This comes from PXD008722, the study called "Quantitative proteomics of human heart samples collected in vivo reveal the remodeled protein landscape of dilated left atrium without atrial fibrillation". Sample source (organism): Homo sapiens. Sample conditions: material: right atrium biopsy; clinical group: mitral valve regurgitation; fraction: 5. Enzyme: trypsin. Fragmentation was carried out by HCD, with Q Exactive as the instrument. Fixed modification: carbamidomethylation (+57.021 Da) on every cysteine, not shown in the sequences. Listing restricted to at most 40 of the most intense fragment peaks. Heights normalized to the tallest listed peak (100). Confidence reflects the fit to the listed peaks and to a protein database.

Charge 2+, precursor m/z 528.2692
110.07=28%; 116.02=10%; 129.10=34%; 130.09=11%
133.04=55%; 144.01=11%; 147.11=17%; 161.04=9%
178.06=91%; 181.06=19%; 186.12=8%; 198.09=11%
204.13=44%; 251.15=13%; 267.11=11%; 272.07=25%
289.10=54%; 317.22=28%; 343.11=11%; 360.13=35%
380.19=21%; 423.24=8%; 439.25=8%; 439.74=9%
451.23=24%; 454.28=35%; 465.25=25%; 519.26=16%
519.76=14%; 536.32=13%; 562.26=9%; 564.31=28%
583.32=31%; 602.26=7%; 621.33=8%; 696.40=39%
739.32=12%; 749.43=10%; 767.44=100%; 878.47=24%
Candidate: CQALEHLGK
Probability correct: 0.99
Lower-ranked matches: -
Elemental formula: C44H74N14O14S; Calculated monoisotopic mass: 1054.5230 Da; Precursor mass error: +0.8 ppm; Matched intensity: 75%; Protein: Protein unc-45 homolog B (UNC45B, Q8IWX7); Organism: Homo sapiens; Neutral mass: 1054.524 Da
Ions assigned: y7+ (767.44) | a1+ (133.04) | b2+ (289.10) | y2+ (204.13) | y6+ (696.40) | b3+ (360.13) | y4+ (454.28) | y1-H2O+ (129.10) | y5+ (583.32) | y3+ (317.22) | imm. H (110.07) | b2-NH3+ (272.07) | internal ALEH (451.23) | y8-NH3+ (878.47) | internal LEH (380.19) | y1+ (147.11) | p-H2O++ (519.26) | p-NH3++ (519.76) | internal HL (251.15) | b6+ (739.32) | y1-NH3+ (130.09) | internal EH (267.11) | b3-NH3+ (343.11) | y7-H2O+ (749.43) | y8-NH3++ (439.74) | y2-H2O+ (186.12) | y8-H2O++ (439.25) | b5+ (602.26)